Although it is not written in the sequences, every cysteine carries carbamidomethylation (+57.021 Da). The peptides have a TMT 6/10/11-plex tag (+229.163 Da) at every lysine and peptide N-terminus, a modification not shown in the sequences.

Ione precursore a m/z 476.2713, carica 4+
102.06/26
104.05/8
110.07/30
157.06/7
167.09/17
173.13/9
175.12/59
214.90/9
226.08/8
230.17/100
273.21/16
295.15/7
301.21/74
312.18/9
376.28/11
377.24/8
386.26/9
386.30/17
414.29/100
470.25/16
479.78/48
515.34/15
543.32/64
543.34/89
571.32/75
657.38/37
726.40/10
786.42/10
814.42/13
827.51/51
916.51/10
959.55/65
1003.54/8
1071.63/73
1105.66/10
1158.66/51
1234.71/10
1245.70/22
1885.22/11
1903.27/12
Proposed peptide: ALENSSLMKGTHR
Est. probability: 0.99
Formula: C75[13C]8H142N22[15N]2O24S
Monoisotopic mass: 1901.0559 Da
Backbone bonds with an ion: 11 of 12
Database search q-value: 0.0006
Protein: Proline dehydrogenase 1, mitochondrial (PRODH, O43272)
Position in protein: 565-577
Measured neutral mass: 1901.056 Da
Residues the ladder does not order: G10-T11
Marked peaks:
immonium E	102.06
immonium M	104.05
immonium H	110.07
y1	175.12
whole tag	230.17
a1	273.21
y2-NH3	295.15
b1	301.21
y2	312.18
a2	386.30
b2	414.29
y4	470.25
y6^2+	479.78
a3	515.34
b3	543.34
y8-NH3^2+	571.32
b4	657.38
b5-H2O	726.40
b6-NH3	814.42
y5	827.51
y7	1071.63
y8	1158.66
y9	1245.70

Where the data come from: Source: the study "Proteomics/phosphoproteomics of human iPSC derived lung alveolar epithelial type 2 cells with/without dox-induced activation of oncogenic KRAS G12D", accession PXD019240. Material from Homo sapiens was analysed. Sample details: strain: iPSC line with NKX2-1 GFP and SFTPC tdTomato reporters; material: iPSC-derived alveolar epithelial type 2 cells; genotype: doxycycline-inducible KRAS G12D in AAVS1; extract: whole proteome; tmt mix: doxycycline vs vehicle. The digest was prepared with trypsin. Acquisition instrument: Q Exactive HF-X. Fragments with a clear isotope pattern were recalculated as singly charged ions.